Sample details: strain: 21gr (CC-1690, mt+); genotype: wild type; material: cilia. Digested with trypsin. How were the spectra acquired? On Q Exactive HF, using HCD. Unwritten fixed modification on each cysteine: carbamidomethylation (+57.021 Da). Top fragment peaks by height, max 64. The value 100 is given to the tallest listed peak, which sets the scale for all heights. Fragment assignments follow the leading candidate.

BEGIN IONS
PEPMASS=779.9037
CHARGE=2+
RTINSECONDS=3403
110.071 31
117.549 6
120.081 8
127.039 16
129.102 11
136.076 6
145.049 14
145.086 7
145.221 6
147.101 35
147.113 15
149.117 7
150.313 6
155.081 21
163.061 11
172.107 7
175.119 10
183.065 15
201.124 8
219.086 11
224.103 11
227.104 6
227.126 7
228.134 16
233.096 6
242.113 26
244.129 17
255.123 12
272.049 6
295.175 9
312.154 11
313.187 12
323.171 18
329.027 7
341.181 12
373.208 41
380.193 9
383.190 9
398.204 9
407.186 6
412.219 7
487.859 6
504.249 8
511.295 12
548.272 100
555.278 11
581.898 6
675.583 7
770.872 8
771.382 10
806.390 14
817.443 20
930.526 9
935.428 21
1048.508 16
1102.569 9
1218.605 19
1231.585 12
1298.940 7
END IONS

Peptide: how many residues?
Number of residues: 16.

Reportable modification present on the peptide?
No, none.

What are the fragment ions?
373.208 y3, 242.113 b3, 935.428 y9, 155.081 b2, 1218.605 y12, 323.171 b4-H2O, 244.129 internal GSV, 1048.508 y10, 147.113 y1, 806.390 y8, 511.295 b6, 341.181 b4, 313.187 a4, 129.102 y1-H2O, 224.103 b3-H2O, 771.382 p-NH3++, 380.193 b5-H2O, 398.204 b5

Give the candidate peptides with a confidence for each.
PGSVGLLEGSSTTPEK
Conf.: high

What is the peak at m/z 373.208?
That peak, m/z 373.208, is y3: the last 3 residues (PEK), charge 1+.

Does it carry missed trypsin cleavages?
None present.

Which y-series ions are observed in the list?
y1, y3, y8, y9, y10 and y12.

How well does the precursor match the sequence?
The theoretical value, m/z 779.9016, yields a relative error of +2.7 ppm.